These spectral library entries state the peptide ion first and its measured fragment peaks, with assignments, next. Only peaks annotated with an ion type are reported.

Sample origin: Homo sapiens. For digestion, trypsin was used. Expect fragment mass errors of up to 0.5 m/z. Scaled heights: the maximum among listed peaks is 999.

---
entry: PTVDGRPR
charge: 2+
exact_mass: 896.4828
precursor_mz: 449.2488
mass_to_charge: [171.16, 181.15, 243.07, 272.27, 280.18, 350.40, 391.97, 413.23, 440.15, 485.34, 486.47, 598.42, 600.44, 626.40, 699.41, 800.48]
int: [38, 41, 149, 93, 33, 57, 166, 273, 999, 347, 110, 100, 73, 60, 40, 32]
assignment: ["a2", "b2-H2O", "y4++", "y2", "b3-H2O", "y6++", "y7-H2O++", "b4", "precursor-H2O++", "y4", "y4 isotope", "a6", "y5", "b6", "y6", "y7"]
Reliability: 99%